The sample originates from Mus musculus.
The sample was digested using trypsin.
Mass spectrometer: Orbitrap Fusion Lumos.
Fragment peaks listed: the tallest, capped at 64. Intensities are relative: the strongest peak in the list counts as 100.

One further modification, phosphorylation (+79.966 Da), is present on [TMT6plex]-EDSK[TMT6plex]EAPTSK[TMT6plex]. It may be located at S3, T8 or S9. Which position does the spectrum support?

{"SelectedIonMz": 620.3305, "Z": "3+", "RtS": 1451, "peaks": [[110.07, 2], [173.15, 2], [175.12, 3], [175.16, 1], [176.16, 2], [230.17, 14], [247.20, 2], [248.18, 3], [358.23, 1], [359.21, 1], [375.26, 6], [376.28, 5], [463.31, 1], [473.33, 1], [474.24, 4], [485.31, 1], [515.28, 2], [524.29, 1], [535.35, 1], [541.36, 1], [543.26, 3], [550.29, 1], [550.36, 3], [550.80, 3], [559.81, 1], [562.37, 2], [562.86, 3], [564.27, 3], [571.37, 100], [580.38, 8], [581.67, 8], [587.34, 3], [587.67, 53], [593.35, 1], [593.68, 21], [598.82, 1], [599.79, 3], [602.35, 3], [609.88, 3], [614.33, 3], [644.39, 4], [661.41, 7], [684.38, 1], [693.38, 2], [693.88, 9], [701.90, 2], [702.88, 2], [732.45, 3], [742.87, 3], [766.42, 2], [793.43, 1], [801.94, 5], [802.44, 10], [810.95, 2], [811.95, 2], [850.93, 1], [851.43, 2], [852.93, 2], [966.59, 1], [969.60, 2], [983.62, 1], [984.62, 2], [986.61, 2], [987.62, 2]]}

Putting the modification on S3 matches b5++ at 564.27, y4+ at 661.41 and y5+ at 732.45; putting it on T8 does not. b5++ at 564.27, y4+ at 661.41 and y5+ at 732.45 can be explained by S3 but not by S9. The peptide is [TMT6plex]-EDS[Phospho]K[TMT6plex]EAPTSK[TMT6plex]; the site is S3.

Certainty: 99%
Peak identities: 230.17 intact tag, 359.21 b1+, 376.28 y1+, 463.31 y2+, 474.24 b2+, 515.28 b5-H3PO4++, 543.26 b3-H3PO4+, 550.80 b6-H3PO4++, 564.27 b5++, 587.67 prec-H3PO4+++, 599.79 b6++, 609.88 y7++, 614.33 prec-H2O+++, 644.39 y4-NH3+, 661.41 y4+, 693.38 y8++, 701.90 y9-H3PO4++, 732.45 y5+